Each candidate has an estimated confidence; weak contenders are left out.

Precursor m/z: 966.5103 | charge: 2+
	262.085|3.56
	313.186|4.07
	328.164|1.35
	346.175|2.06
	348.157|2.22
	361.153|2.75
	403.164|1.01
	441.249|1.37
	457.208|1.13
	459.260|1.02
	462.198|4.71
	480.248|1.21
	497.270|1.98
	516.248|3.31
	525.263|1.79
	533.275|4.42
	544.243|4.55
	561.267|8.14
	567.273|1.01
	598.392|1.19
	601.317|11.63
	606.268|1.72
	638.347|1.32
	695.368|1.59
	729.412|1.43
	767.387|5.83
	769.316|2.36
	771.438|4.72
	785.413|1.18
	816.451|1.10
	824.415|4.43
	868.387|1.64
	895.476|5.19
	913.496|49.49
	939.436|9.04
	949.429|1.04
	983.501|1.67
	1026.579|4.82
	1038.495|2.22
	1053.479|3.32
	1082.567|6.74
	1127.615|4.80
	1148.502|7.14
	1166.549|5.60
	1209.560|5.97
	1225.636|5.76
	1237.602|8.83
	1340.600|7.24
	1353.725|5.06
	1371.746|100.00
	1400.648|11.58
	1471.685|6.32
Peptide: SLM(+15.99)NVPFTIPSKPDLEK
Confidence in the match: 99%
Bonds covered: 8 of 16
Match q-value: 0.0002
Order not fixed by the main ion series: S1-M3, P6-T8, P13-K17
Interpreted peaks: internal M(+15.99)N = 262.085; internal PSK = 313.186; internal PFT-H2O = 328.164; internal PFT = 346.175; b3 = 348.157; internal M(+15.99)NV = 361.153; internal PFTI = 459.260; b4 = 462.198; b5-CH4SO = 497.270; internal PSKPD = 525.263; a5 = 533.275; b5-NH3 = 544.243; b5 = 561.267; y5 = 601.317; internal PSKPDL = 638.347; y6 = 729.412; y7 = 816.451; y8 = 913.496; y9 = 1026.579; y12-H2O = 1353.725; y12 = 1371.746

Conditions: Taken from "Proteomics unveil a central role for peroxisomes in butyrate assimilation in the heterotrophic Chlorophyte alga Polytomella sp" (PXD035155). Source species: Polytomella sp. SAG 198.80. The sample: strain: SAG 198.80; material: cells; medium: HBP medium with butyrate (1 gC/L); time: exponential growth phase. The sample was digested using trypsin. For these measurements the instrument was Q Exactive HF.